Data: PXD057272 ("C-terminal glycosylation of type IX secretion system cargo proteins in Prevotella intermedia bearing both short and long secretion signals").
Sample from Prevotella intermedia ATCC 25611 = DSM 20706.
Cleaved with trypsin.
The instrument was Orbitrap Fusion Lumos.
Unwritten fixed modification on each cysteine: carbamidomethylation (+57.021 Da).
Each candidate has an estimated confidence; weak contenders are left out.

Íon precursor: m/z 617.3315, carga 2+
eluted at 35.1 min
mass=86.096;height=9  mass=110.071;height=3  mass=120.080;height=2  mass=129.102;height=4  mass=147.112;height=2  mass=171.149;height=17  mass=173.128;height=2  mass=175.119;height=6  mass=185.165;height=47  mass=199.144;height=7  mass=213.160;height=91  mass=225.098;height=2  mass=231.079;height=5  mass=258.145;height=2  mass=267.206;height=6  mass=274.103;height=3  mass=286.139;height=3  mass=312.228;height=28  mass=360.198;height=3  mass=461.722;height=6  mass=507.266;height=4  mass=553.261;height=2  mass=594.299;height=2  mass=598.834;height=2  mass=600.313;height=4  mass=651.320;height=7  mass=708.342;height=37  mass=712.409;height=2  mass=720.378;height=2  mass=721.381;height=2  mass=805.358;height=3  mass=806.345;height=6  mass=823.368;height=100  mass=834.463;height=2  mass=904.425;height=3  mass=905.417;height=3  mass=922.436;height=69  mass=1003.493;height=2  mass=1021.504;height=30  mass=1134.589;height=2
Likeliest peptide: VLVVN[+0.9840]GGSFGQR
P(correct): 0.99
Molecular formula: C54H88N16O17; Precursor mass error: -2.3 ppm; Share of listed intensity explained: 91%; Measured neutral mass: 1232.648 Da; Order not fixed by the main ion series: G10-Q11
Annotated peaks: 86.10 = imm(L/I), 120.08 = imm(F), 171.15 = int(VV-CO), 175.12 = y1, 185.17 = a2, 199.14 = int(VV), 213.16 = b2, 312.23 = b3, 360.20 = y3, 461.72 = y9++, 507.27 = y4, 594.30 = y5, 651.32 = y6, 708.34 = y7, 805.36 = y8-H2O, 806.35 = y8-NH3, 823.37 = y8, 904.43 = y9-H2O, 905.42 = y9-NH3, 922.44 = y9, 1003.49 = y10-H2O, 1021.50 = y10, 1134.59 = y11